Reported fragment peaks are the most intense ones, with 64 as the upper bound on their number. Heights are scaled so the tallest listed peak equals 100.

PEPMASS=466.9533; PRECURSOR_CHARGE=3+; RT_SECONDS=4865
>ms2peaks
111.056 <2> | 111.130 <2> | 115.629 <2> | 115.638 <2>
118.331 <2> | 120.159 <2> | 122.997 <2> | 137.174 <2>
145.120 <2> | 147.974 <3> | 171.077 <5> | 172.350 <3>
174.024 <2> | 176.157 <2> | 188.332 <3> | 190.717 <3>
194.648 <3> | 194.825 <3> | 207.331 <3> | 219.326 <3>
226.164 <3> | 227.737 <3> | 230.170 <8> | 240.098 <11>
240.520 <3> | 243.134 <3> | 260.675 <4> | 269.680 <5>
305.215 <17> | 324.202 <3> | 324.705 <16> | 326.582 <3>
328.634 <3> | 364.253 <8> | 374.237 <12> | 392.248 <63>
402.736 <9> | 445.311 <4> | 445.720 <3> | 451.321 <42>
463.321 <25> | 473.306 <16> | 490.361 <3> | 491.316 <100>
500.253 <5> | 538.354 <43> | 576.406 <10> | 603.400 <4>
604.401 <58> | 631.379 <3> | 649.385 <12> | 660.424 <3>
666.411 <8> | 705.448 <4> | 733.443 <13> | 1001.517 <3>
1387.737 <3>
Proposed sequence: (+304.21)-SVLEQSK(+304.21) 95%
PTMs: a TMTpro tag on the N-terminus and a TMTpro tag on K7
Chemical formula: C49[13C]14H109N11[15N]4O19
Monoisotopic mass: 1397.8375 Da
Precursor mass error: +0.4 ppm
Bonds covered: 6 of 6
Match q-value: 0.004
Protein: Heat shock 70 kDa protein 4 (Hspa4, Q61316)
Peak labels: 226.16 [y1^2]; 243.13 [int LE]; 260.68 [y2-H2O^2]; 269.68 [y2^2]; 305.22 [intact tag]; 324.71 [y3-H2O^2]; 364.25 [a1]; 392.25 [b1]; 451.32 [y1]; 463.32 [a2]; 473.31 [b2-H2O]; 491.32 [b2]; 538.35 [y2]; 576.41 [a3]; 604.40 [b3]; 649.39 [y3-NH3]; 666.41 [y3]; 705.45 [a4]; 733.44 [b4]

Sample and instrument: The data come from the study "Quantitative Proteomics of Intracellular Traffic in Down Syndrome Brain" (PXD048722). Biological source: Mus musculus. Sample details: strain: Ts65Dn x B6C3F1 offspring; material: cerebral cortex synaptic fraction; extract: Triton-insoluble synaptic fraction. The peptides result from digestion with trypsin. Acquired on Orbitrap Fusion.